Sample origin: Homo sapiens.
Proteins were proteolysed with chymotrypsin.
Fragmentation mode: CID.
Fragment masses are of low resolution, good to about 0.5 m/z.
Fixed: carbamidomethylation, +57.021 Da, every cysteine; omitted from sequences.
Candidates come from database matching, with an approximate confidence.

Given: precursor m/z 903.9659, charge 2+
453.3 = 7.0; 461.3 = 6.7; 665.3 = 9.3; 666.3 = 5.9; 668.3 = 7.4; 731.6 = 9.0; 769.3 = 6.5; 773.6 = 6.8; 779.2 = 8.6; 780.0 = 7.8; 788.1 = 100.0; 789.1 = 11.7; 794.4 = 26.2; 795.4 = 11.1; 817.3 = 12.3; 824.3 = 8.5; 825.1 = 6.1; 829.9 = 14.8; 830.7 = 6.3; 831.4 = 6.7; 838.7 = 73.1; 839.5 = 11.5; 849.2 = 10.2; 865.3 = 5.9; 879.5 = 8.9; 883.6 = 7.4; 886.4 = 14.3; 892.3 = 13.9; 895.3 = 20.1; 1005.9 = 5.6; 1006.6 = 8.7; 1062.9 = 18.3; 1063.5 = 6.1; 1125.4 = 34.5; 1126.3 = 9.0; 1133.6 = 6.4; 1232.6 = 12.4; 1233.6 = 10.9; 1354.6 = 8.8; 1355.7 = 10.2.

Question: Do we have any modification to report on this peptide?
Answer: No modifications to list.

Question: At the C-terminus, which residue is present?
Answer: Leucine or isoleucine, written L/I.

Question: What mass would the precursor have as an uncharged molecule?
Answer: 1805.917 Da, i.e. (m/z − 1.00728) × 2.

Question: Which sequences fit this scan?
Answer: RAPQPDELPEVDNLTL
Estimated probability: 0.99

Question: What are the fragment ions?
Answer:
m/z 453.3: b4
m/z 665.3: b6
m/z 731.6: b13(2+)
m/z 788.1: b14(2+)
m/z 794.4: b7
m/z 795.4: b7 iso1
m/z 838.7: b15(2+)
m/z 879.5: a8
m/z 883.6: y8-NH3
m/z 1125.4: y10-NH3
m/z 1126.3: y10-NH3 iso1
m/z 1133.6: b10
m/z 1232.6: b11
m/z 1233.6: b11 iso1
m/z 1354.6: y12

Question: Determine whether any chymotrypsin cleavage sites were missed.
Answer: 1, C-terminal to L14.

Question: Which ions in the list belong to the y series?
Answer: y12.

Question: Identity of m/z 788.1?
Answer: The signal at m/z 788.1 is annotated b14(2+): the first 14 residues (RAPQPDELPEVDNL), charge 2+.

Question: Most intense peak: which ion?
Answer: The peak at m/z 788.1 belongs to b14(2+), i.e. the first 14 residues (RAPQPDELPEVDNL), charge 2+.